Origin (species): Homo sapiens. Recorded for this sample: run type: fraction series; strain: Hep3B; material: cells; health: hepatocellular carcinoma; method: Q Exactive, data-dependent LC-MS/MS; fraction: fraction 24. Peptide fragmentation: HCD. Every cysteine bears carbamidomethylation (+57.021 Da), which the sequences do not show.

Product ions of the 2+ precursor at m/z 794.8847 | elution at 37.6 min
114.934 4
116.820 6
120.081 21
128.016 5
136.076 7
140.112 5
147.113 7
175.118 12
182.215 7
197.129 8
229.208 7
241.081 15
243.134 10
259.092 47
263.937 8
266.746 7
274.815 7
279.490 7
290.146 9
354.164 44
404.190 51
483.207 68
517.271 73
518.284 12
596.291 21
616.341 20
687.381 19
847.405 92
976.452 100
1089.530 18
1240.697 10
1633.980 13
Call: QLEEIECAVLNDR (near certain, 99%)
Monoisotopic mass: 1587.7563 Da
Error: -0.9 ppm
Intensity explained: 81%
Backbone bonds with an ion: 9 of 12
Taxon: Homo sapiens
Precursor neutral mass: 1587.755 Da
Peak annotations: y1 175.118, int(EE-18) 241.081, int(LE) 243.134, int(EE) 259.092, y2 290.146, b3-17 354.164, y3 404.190, b4-17 483.207, y4 517.271, b5-17 596.291, y5 616.341, y6 687.381, y7 847.405, y8 976.452, y9 1089.530